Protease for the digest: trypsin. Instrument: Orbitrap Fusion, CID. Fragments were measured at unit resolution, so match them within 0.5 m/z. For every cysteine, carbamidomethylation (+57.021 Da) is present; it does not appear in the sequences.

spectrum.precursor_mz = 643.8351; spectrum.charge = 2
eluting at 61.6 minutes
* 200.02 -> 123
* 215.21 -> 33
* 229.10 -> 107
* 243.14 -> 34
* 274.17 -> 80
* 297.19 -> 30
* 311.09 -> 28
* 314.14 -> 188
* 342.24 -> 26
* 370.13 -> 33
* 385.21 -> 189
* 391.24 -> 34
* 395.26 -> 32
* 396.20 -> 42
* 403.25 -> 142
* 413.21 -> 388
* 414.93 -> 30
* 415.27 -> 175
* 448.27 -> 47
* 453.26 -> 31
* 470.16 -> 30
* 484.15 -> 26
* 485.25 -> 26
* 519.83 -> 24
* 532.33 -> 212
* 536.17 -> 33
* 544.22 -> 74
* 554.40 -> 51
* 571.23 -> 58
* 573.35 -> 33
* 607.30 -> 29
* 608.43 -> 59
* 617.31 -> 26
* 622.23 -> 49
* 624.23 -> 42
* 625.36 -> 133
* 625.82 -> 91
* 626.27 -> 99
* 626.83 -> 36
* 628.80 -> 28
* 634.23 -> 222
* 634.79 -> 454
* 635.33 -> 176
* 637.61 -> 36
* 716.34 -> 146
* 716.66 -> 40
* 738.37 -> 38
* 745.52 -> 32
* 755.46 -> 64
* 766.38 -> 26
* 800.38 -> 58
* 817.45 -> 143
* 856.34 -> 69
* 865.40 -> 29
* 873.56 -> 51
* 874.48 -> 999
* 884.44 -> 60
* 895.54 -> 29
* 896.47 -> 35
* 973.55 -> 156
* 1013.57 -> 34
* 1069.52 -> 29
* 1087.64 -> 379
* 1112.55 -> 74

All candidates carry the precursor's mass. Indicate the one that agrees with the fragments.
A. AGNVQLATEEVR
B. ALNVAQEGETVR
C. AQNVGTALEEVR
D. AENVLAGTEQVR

Best fit: C

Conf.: 99%
Ions assigned:
200.02: b2
274.17: y2
297.19: b3-NH3
314.14: b3
385.21: a4 or y3-H2O
395.26: b4-H2O
396.20: b4-NH3
403.25: y3
413.21: b4
453.26: b5-NH3
470.16: b5
532.33: y4
571.23: b6
608.43: y11++
624.23: b7-H2O
625.36: b7-NH3
634.79: p-H2O++
716.34: y6
738.37: b8-NH3
755.46: b8
800.38: y7-NH3
817.45: y7
874.48: y8
884.44: b9
973.55: y9
1013.57: b10
1069.52: y10-H2O
1087.64: y10
1112.55: b11